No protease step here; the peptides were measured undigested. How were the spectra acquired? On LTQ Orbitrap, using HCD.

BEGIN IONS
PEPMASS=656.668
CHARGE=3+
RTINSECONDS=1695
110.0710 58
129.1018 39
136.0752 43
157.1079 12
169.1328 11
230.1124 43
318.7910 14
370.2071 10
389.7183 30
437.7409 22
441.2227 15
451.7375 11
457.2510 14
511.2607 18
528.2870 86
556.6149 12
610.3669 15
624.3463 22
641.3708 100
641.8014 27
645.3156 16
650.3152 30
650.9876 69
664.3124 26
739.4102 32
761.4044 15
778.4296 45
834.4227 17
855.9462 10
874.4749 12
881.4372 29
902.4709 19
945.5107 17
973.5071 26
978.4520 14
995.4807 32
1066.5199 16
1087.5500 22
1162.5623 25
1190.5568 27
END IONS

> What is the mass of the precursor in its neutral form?
Neutral mass: 1966.982 Da; formula: (m/z − 1.00728) × 3.

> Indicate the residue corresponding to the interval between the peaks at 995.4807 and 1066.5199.
The difference is 71.0392, which corresponds to alanine (A), residue mass 71.0371.

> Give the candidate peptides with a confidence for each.
RKPVEEYANCHLARAPN - confident, 99%

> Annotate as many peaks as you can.
230.1124 = y2, 457.2510 = y4, 528.2870 = y5, 641.3708 = y6, 778.4296 = y7, 389.7183 = y7++, 881.4372 = y8, 441.2227 = y8++, 995.4807 = y9, 1066.5199 = y10, 610.3669 = b5, 739.4102 = b6, 370.2071 = b6++, 902.4709 = b7, 451.7375 = b7++, 973.5071 = b8, 1087.5500 = b9, 1190.5568 = b10, 664.3124 = b11++, 834.4227 = b14++, 511.2607 = y5-NH3, 624.3463 = y6-NH3, 761.4044 = y7-NH3, 978.4520 = y9-NH3, 874.4749 = a7, 945.5107 = a8, 1162.5623 = a10, 650.9876 = prec-NH3+++, 110.0710 = imm H, 136.0752 = imm Y

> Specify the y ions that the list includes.
y2, y4, y5, y6, y7, y8, y9 and y10.

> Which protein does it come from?
Serotransferrin (TF, P02787), residues 587 to 603.